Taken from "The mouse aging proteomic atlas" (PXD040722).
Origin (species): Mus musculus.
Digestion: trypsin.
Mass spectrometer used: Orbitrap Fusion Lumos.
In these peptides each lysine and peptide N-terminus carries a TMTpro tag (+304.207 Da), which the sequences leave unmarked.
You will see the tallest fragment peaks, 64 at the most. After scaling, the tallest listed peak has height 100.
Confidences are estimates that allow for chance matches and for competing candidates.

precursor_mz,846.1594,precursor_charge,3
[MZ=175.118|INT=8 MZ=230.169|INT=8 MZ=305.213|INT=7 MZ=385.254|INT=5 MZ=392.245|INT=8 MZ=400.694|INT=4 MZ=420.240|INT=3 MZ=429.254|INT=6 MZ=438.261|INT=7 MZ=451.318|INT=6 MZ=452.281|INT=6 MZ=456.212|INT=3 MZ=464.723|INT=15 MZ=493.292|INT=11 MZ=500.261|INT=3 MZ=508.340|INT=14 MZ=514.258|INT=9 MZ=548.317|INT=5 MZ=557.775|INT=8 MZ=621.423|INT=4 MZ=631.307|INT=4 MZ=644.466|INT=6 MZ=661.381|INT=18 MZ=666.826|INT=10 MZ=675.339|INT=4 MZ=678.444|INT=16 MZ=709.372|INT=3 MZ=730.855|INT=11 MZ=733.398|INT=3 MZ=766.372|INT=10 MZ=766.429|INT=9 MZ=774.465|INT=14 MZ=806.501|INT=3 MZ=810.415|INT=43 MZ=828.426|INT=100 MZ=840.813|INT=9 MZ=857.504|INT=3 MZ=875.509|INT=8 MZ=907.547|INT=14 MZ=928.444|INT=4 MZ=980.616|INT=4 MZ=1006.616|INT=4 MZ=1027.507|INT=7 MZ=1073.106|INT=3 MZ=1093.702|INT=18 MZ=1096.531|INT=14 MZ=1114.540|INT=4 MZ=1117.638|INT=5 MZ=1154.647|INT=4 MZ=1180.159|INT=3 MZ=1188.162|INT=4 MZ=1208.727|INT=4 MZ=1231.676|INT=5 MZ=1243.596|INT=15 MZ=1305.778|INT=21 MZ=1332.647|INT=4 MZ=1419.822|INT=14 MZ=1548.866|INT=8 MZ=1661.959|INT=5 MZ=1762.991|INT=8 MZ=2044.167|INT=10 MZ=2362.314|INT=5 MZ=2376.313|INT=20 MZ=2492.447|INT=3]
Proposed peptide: STPAITLENPDIKYPLR
Conf.: 99%
Elemental formula: C103[13C]14H192N24[15N]4O33
Calculated monoisotopic mass: 2535.4558 Da
Cleavages seen: 14 of 16
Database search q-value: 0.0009
From protein: NADH-cytochrome b5 reductase 3 (Cyb5r3, Q9DCN2)
Residues: 30-46
Species: Mus musculus
Measured neutral mass: 2535.456 Da
Residues the ladder does not order: P3-A4, P15-L16
Annotation: 175.118: y1, 305.213: tag ion, 385.254: y3, 392.245: b1, 493.292: b2, 548.317: y4, 661.381: b4, 766.429: y10-NH3++, 774.465: b5, 806.501: internal IKYP, 857.504: b6-H2O, 875.509: b6, 980.616: y5, 1073.106: y16++, 1093.702: y6, 1117.638: b8, 1208.727: y7, 1231.676: b9, 1305.778: y8, 1419.822: y9, 1548.866: y10, 1661.959: y11, 1762.991: y12, 2044.167: y15